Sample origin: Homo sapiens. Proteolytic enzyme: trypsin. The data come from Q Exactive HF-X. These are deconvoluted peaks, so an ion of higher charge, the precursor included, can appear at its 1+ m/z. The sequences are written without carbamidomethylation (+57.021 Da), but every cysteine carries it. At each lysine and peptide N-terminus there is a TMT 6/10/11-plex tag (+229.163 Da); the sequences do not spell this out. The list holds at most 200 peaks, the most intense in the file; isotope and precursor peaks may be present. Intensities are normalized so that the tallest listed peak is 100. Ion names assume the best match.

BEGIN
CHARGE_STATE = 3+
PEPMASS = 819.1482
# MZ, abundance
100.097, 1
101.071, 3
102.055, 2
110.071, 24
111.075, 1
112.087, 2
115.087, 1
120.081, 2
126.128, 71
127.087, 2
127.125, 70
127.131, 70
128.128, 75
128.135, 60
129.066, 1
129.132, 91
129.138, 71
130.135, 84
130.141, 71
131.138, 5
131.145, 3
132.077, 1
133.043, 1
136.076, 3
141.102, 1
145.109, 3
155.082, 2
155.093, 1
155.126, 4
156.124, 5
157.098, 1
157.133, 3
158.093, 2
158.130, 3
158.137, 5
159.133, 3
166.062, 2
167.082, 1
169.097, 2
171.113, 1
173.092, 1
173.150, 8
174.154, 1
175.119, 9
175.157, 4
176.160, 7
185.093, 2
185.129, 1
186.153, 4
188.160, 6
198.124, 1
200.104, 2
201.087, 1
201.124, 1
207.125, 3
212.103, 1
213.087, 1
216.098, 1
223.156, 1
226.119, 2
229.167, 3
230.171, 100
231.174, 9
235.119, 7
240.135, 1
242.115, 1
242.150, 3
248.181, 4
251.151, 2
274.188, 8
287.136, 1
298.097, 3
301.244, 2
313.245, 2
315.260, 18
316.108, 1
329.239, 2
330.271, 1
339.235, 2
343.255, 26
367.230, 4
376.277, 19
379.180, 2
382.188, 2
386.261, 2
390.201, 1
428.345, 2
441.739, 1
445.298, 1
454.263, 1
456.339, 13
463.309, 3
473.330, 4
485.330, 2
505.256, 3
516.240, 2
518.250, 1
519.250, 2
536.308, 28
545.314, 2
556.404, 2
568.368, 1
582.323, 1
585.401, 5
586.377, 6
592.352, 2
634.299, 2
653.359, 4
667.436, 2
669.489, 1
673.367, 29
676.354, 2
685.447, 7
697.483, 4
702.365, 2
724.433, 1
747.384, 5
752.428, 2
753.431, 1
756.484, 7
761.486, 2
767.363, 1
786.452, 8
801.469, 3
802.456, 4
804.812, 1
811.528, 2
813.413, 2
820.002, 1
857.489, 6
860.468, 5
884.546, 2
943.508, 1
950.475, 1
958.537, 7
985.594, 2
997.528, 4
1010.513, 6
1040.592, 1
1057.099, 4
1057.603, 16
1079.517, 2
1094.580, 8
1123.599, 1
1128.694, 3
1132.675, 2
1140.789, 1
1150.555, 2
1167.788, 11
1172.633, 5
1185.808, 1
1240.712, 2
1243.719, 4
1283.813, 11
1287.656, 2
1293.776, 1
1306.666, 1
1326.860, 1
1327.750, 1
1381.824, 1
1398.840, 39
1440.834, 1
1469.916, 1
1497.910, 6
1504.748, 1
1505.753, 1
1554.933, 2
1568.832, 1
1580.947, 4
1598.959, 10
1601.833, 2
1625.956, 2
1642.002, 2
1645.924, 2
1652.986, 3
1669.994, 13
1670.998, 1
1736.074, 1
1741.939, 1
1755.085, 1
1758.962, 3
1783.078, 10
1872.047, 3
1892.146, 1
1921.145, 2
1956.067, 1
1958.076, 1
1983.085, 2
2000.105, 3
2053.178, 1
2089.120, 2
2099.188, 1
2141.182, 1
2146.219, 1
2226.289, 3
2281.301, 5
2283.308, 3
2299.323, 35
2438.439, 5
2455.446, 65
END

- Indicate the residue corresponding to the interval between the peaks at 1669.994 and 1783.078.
  The two peaks differ by 113.084; this matches leucine or isoleucine (L/I), residue mass 113.084.

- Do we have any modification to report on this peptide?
  None to report.

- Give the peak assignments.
  101.07 imm(Q), 110.07 imm(H), 111.08 imm(H) isotope, 126.13 reporter, 127.13 reporter, 127.13 reporter, 128.13 reporter, 128.14 reporter, 129.13 reporter, 129.14 reporter, 130.14 reporter, 130.14 reporter, 131.14 reporter, 131.15 reporter, 133.04 imm(C(cam)), 155.08 int. TA-H2O, 157.13 int. AL-CO, 173.09 int. TA, 185.13 int. AL, 201.12 int. VT, 223.16 int. LH-CO, 230.17 intact tag, 231.17 intact tag isotope, 242.15 int. LQ, 251.15 int. LH, 298.10 int. HC, 315.26 a1, 343.26 b1, 376.28 y1, 428.35 a2, 456.34 b2, 536.31 y2, 556.40 a3, 669.49 a4, 673.37 y3, 697.48 b4, 702.37 int. NKDD, 786.45 y4, 811.53 b5, 857.49 y5, 958.54 y6, 1040.59 b14++, 1057.10 y14++, 1057.60 y7, 1172.63 y8, 1283.81 b7, 1287.66 y9, 1381.82 b8-NH3, 1398.84 b8, 1469.92 a9, 1497.91 b9, 1580.95 b10-H2O, 1598.96 b10, 1642.00 a11, 1669.99 b11, 1671.00 b11 isotope, 1741.94 y11-NH3, 1755.09 a12, 1758.96 y11, 1783.08 b12, 1872.05 y12, 1983.09 y13-NH3, 2000.11 y13, 2455.45 precursor

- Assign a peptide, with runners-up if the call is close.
  ILQINKDDVTALHCK, probability 0.99

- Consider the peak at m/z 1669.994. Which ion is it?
  Ion b11 is the peak at m/z 1669.994: the first 11 residues (ILQINKDDVTA), charge 1+.

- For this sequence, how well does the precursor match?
  Theoretical m/z = 819.1485, thus error = -0.4 ppm.